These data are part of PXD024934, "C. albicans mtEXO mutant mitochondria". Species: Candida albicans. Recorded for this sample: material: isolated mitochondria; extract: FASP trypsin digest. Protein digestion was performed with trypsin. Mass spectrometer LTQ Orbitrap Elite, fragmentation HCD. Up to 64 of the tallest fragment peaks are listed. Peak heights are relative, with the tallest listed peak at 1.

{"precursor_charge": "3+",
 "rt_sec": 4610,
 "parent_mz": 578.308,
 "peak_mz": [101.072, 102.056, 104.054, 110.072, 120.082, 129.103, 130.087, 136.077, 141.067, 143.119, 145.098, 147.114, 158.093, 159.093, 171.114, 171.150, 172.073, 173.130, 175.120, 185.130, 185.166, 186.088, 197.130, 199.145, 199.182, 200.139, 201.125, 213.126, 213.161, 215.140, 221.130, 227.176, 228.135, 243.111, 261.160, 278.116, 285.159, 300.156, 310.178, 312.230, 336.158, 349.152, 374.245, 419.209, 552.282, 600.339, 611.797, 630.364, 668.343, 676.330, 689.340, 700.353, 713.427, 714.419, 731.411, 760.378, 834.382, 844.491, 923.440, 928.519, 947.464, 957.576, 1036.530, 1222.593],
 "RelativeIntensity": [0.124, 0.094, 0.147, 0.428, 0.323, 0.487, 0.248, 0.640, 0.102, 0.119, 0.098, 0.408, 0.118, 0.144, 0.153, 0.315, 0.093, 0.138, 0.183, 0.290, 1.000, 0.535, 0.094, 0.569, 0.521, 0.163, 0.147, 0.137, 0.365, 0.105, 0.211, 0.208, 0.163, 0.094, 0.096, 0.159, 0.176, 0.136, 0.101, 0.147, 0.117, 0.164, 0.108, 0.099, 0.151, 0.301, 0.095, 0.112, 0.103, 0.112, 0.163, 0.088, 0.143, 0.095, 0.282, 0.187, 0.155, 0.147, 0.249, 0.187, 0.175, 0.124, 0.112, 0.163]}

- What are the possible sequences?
  1) LVANLGEIYAHNQYK (prob. 99%)

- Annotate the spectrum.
  101.07 [imm(Q)], 102.06 [imm(E)], 110.07 [imm(H)], 129.10 [y1-H2O], 130.09 [y1-NH3], 136.08 [imm(Y)], 147.11 [y1], 185.17 [a2], 213.16 [b2], 285.16 [internal VAN], 300.16 [internal LGE], 310.18 [y2], 552.28 [y4], 611.80 [y10++], 668.34 [y11++], 689.34 [y5], 760.38 [y6], 923.44 [y7], 1036.53 [y8], 1222.59 [y10]
Further peaks fit a co-eluting peptide: VVLITGAGAGLGK (2+), giving 199.15 [b2], 312.23 [b3], 374.25 [y4], 630.36 [y8], 731.41 [y9], 844.49 [y10], 957.58 [y11]